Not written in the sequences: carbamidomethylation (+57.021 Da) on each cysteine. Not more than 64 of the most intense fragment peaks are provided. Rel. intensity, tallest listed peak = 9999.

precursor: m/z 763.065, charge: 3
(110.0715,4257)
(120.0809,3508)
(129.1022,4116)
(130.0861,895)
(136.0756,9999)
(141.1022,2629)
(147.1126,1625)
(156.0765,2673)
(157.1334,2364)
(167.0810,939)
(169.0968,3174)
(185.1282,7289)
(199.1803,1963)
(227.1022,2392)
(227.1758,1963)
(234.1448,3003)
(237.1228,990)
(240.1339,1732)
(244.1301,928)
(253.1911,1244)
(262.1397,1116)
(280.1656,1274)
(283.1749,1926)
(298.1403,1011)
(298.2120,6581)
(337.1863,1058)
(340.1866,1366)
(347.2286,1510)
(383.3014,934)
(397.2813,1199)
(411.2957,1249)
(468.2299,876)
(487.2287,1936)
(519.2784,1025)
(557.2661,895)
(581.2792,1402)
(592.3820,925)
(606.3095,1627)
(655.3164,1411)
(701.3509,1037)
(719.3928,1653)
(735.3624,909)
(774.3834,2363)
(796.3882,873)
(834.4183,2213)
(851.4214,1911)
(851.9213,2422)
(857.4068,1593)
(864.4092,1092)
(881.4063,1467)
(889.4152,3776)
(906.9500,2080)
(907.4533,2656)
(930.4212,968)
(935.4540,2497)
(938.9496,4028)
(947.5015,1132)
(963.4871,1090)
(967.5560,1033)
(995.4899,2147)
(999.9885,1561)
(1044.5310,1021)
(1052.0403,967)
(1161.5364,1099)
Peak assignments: 147.1126 -> y1 +K, 234.1448 -> y2 +S, 347.2286 -> y3 +I, 519.2784 -> y5 +GD, 606.3095 -> y6 +S, 719.3928 -> y7 +L, 834.4183 -> y8 +D, 947.5015 -> y9 +L, 796.3882 -> y14^2+, 889.4152 -> y16^2+ +AD, 938.9496 -> y17^2+ +V, 995.4899 -> y18^2+ +L, 1052.0403 -> y19^2+ +L, 185.1282 -> b2 +LA, 298.2120 -> b3 +L, 411.2957 -> b4 +L, 967.5560 -> b9, 129.1022 -> y1-H2O, 130.0861 -> y1-NH3, 906.9500 -> y17-CH4SO^2+, 963.4871 -> y18-CH4SO^2+, 157.1334 -> a2, 383.3014 -> a4, 397.2813 -> int(ALLV), 907.4533 -> y17-CH4SO^2+ M+1
Candidate peptides:
1. LALLVADRDPM[Oxidation]ELDLSGDISK: 0.99
Calculated mass: 2286.1777 Da
Matched intensity: 44%
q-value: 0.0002

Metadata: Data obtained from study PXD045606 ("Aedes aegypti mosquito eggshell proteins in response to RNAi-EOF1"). Organism: Aedes aegypti aegypti. Experimental condition: material: eggshell from mature ovarian follicles; extract: 6 M guanidine hydrochloride extraction, gel band; time: 4 days after blood meal. Cleavage enzyme: trypsin. Instrument = Q Exactive Plus.